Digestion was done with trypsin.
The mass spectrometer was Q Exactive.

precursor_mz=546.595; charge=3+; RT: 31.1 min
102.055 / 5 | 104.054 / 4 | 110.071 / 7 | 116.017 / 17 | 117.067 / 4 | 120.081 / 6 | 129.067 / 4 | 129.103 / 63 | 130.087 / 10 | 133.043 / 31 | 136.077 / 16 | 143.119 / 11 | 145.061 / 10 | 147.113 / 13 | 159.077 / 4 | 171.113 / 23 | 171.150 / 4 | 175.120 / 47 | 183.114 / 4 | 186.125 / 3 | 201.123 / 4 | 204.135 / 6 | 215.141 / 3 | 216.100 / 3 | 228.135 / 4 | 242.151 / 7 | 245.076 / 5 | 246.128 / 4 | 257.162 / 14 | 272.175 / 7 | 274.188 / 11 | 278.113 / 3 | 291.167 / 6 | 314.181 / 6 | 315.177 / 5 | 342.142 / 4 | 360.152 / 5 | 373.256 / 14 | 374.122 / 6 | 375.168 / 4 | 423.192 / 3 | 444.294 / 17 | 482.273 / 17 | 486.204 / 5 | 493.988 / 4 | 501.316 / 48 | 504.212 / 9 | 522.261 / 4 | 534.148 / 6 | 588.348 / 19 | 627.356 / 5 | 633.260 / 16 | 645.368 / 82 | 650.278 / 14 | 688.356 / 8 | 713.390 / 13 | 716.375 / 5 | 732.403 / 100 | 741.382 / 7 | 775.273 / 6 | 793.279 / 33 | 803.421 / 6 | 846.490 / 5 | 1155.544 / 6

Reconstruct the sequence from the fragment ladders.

Charge 3+ and m/z 546.595 put the neutral mass of the precursor at 1636.763 Da.

y series read C-terminus first; origin at water plus a proton (19.018):
y1 175.120: +156.102 = R
y2 274.188: +99.068 = V
y3 373.256: +99.068 = V
y4 444.294: +71.038 = A
y5 501.316: +57.022 = G
y6 588.348: +87.032 = S
y7 645.368: +57.020 = G
y8 732.403: +87.035 = S
Remainder from the last y ion to MH+: 905.37 = a stretch that the mass alone does not identify

b ladder as read from the N-terminus, with a proton (1.007) as the base:
b(n) 375.168: +374.161 = a stretch that the mass alone does not identify
b(n) 504.212: +129.044 = E
b(n) 633.260: +129.048 = E

Between the cleavages of b 633.260 and y 732.403, by the precursor mass: 273.11 = a gap consistent with C(+57.02) + L/I, or S + W

From these steps alone: [374.161]EE[273.11]SGSGAVVR.

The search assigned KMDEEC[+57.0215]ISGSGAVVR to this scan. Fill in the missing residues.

- KMD: calculated 374.162, observed 374.161
- C[+57.0215]I: calculated 273.115, observed 273.11
Calculated mass 1636.755 Da; observed 1636.763 Da.

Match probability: 0.99
Fragment matches: y1 = 175.120, y2 = 274.188, y3 = 373.256, y4 = 444.294, y5 = 501.316, y6 = 588.348, y7 = 645.368, y8 = 732.403, b3 = 375.168, b4 = 504.212, b5 = 633.260, y2-NH3 = 257.162, y7-H2O = 627.356, y7-H2O²⁺ = 314.181, b4-H2O = 486.204, b6-H2O = 775.273, SG-CO internal = 117.067, GA internal = 129.067, AV-CO internal = 143.119, SG internal = 145.061, AV internal = 171.113, IS-H2O internal = 183.114, IS internal = 201.123, SGA internal = 216.100, GAV internal = 228.135, DE internal = 245.076, DEE internal = 374.122, DEEC[+57.0215] internal = 534.148, imm E = 102.055, imm M = 104.054, imm C(cam) = 133.043